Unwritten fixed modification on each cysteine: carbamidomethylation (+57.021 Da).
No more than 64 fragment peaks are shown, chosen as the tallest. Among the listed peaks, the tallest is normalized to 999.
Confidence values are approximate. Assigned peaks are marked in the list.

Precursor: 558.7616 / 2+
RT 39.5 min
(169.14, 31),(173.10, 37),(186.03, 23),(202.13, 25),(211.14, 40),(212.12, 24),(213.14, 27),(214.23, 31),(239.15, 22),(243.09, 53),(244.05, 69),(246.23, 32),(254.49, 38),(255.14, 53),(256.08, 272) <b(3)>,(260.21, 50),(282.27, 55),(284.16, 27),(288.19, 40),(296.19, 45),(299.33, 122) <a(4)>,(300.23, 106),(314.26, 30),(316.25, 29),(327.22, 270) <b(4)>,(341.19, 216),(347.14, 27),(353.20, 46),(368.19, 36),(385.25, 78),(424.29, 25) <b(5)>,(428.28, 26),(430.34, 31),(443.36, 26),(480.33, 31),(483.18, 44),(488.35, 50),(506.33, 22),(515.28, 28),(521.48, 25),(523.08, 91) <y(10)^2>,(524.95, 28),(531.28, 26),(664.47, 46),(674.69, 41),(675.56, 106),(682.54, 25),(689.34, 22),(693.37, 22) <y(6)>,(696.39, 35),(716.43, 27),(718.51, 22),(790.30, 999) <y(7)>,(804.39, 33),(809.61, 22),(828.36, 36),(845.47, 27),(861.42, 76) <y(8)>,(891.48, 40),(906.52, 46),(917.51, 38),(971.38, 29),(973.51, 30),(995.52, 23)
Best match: AALAPGDACDR (0.99)
Mods: only the fixed ones; Chemical formula: C44H73N15O17S; Monoisotopic mass: 1115.5030 Da; Precursor error: +5.1 ppm; Intensity explained: 45%; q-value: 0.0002

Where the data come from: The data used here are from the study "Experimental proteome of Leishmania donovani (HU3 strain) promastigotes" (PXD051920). The origin of the sample is Leishmania donovani. Mid-log promastigotes lysed in SDS/urea buffer; S-Trap trypsin digestion or short-run SDS-PAGE in-gel digestion with trypsin or chymotrypsin; C18 desalting; nanoLC (180 min gradient, C18) on LTQ-Orbitrap Velos Pro, top-20 DDA with dynamic exclusion. Experimental condition: strain: HU3; material: promastigote cells; time: mid-logarithmic growth phase; medium: RPMI with 10% fetal bovine serum and hemin. Enzyme used for proteolysis: trypsin. MS instrument: LTQ Orbitrap Velos. The fragment scans are low resolution (about ±0.5 m/z).